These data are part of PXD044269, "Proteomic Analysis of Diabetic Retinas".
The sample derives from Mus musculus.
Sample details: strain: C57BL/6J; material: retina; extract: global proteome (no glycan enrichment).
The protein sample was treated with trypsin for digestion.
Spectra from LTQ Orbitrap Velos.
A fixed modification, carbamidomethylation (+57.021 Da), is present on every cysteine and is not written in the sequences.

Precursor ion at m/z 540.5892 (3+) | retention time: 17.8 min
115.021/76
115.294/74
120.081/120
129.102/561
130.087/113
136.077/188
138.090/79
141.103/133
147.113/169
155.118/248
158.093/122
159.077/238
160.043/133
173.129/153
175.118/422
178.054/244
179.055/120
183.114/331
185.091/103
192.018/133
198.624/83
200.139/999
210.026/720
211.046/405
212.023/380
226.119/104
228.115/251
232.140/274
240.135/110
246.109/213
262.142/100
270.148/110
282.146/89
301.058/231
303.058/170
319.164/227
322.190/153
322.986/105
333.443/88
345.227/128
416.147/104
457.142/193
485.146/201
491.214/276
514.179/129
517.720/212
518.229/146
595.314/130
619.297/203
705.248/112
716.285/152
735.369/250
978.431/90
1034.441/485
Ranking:
#1 NLTGSLGGGEDKGDGDK | probable
Mods: none | Mass error: +1.4 ppm | Matched intensity: 31% | Bonds covered: 6 of 16 | From protein: Complexin-3 (Cplx3, Q8R1B5) | Protein positions: 15-31 | Taxon: Mus musculus | Neutral mass: 1618.746 Da | Order taken from the database: N1-L6, G7-D11, G13-D14
Annotation: y1+ at 147.113, y2+ at 262.142, y3+ at 319.164, y5+ at 491.214, y5++ at 246.109, y6+ at 619.297, y11+ at 1034.441, y11++ at 517.720, y1-H2O+ at 129.102, y1-NH3+ at 130.087, a2+ at 200.139